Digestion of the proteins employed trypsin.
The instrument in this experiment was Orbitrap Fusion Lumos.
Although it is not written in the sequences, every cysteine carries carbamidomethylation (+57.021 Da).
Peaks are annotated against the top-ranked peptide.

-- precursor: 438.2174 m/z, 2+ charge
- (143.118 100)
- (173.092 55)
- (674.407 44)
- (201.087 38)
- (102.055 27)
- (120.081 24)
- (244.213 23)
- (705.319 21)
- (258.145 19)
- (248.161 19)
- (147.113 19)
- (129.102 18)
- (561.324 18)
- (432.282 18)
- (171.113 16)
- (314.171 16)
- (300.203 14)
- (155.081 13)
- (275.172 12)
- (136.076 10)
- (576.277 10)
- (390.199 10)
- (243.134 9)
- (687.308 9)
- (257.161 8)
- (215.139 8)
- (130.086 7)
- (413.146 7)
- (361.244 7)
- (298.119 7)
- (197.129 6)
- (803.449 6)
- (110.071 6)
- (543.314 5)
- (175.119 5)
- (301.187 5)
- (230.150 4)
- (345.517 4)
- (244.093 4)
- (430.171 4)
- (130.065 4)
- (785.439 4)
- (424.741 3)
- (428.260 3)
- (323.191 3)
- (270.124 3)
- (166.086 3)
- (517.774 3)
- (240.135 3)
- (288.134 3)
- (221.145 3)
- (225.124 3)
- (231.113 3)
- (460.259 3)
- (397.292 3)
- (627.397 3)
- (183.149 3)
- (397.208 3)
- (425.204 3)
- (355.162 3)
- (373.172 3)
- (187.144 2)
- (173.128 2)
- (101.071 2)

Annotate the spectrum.
y1 +K (147.11); y2 +Q (275.17); y3 +D (390.20); y4 +W (576.28); y5 +E (705.32); b2 +GI (171.11); y1-H2O (129.10); y1-NH3 (130.09); y2-H2O (257.16); y2-NH3 (258.15); y3-NH3 (373.17); y5-H2O (687.31); a2 (143.12); int WDQ (430.17); immonium Q (101.07); immonium E (102.06)

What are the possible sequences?
GIEWDQK 99%
Looks chimeric with: AELEALTK, 2+, precursor 437.75. Ions: b2 (201.09); y2 (248.16); b3 (314.17); y3 (361.24); y4 (432.28); y5 (561.32); y6 (674.41); y7 (803.45)